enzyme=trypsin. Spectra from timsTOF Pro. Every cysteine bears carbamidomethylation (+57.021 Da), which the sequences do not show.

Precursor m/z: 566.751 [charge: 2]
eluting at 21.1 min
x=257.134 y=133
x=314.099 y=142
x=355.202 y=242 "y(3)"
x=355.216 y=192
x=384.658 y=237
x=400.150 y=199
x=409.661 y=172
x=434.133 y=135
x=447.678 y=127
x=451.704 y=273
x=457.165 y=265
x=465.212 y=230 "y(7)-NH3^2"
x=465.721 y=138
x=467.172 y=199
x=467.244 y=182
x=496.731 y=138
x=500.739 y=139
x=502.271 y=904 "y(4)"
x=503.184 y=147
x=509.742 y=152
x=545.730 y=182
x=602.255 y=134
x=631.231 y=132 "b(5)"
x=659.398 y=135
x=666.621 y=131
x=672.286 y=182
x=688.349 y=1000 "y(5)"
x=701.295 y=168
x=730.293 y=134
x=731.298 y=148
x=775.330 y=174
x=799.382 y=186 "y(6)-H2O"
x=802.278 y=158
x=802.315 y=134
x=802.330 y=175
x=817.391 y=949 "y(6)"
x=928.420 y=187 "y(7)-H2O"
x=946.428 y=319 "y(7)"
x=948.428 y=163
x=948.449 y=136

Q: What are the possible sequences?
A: DAEEWFHAK
ID confidence: 0.99

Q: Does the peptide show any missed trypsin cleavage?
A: Count: 0.

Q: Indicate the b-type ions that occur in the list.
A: b5.